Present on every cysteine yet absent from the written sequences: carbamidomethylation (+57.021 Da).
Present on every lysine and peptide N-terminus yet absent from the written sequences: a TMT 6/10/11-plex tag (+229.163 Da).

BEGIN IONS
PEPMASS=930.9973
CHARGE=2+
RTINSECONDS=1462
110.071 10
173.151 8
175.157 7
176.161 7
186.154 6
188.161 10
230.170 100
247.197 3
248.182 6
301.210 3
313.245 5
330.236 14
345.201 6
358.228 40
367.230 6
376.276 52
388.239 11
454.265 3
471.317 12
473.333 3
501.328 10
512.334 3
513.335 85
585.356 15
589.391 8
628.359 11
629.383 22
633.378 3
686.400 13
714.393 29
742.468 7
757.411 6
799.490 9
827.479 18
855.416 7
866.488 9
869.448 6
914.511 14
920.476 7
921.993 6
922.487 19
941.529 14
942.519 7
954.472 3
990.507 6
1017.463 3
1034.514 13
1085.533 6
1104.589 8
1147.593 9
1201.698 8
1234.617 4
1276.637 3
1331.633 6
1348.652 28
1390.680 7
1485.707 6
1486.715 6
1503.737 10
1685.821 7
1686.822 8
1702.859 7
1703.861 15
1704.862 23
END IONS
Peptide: QLNEINYEDHK, probability 0.99
Modified residues: only the fixed ones
Formula: C76[13C]8H131N19[15N]2O26
Error: +0.9 ppm
Matched intensity: 67%
Bond coverage: 10 of 10
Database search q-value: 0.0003
From protein: Complement factor B (CFB, P00751)
Organism: Homo sapiens
Observed mass: 1859.980 Da
Residues whose order the peaks leave open: none
Ions assigned: 230.17 whole tag, 513.34 y2, 376.28 y1, 358.23 b1, 714.39 b4, 1348.65 b9, 922.49 prec-NH3²⁺, 827.48 b5, 585.36 b3, 330.24 a1, 941.53 b6, 1034.51 y6, 686.40 a4, 471.32 b2, 628.36 y3, 110.07 immonium H, 1503.74 y10, 799.49 a5, 1147.59 y7, 1104.59 b7, 1390.68 y9, 920.48 y5, 921.99 prec-H2O²⁺, 757.41 y4, 1331.63 b9-NH3, 1486.72 y10-NH3, 1485.71 b10, 1276.64 y8

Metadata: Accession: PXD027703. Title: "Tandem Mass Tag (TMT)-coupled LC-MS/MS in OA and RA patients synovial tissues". The sample analysed here came from Homo sapiens. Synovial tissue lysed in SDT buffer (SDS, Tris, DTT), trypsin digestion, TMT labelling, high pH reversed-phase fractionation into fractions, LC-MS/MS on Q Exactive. Digestion was done with trypsin. Precursors were fragmented using HCD; instrument: Q Exactive.